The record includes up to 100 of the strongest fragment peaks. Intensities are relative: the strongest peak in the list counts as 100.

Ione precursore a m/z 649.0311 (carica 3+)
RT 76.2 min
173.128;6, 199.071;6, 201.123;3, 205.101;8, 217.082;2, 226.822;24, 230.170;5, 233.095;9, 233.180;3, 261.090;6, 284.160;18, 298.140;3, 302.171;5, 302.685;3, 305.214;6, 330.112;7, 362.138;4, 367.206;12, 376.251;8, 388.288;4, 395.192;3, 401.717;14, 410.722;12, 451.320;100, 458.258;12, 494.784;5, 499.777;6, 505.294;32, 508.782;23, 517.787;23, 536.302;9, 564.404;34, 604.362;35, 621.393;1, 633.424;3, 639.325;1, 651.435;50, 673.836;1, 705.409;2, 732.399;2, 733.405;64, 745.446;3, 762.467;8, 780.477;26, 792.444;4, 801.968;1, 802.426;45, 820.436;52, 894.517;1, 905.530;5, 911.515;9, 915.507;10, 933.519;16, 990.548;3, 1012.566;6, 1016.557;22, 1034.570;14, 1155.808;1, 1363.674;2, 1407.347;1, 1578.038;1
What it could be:
1) (tmtpro)-AEVESLTMESLK(tmtpro) (99%)
Calculated mass: 1944.0735 Da | Precursor error: -1.0 ppm | Intensity explained: 77% | Protein: Lipoate-protein ligase A (lplA, P60809) | Residues: 216-227 | Protein's organism: Bdellovibrio bacteriovorus | Precursor neutral mass: 1944.071 Da | Order not shown by the fragments: none
Fragment ions:
173.13,int. SL-CO
199.07,int. ES-H2O
201.12,int. SL
205.10,int. TM-CO
217.08,int. ES
233.10,int. TM
261.09,int. ME
284.16,int. SLT-H2O
302.17,int. SLT
305.21,tag ion
362.14,int. TME
376.25,b1
451.32,y1
505.29,b2
564.40,y2
604.36,b3
633.42,y3-H2O
651.44,y3
705.41,a4
733.41,b4
762.47,y4-H2O
780.48,y4
792.44,a5
802.43,b5-H2O
820.44,b5
905.53,a6
911.52,y5
915.51,b6-H2O
933.52,b6
1012.57,y6
1016.56,b7-H2O
1034.57,b7
1363.67,b10-H2O

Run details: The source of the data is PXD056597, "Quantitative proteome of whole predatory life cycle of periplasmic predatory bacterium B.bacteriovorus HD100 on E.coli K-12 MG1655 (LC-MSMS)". This one is from Bdellovibrio bacteriovorus HD100. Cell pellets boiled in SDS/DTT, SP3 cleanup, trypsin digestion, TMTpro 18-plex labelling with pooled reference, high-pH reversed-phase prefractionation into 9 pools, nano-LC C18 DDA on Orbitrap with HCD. The sample: strain: HD100 and K-12 MG1655; material: cell pellet; genotype: wild type; medium: Ca/HEPES buffer. Protease used: trypsin. Instrument = Orbitrap Fusion Lumos.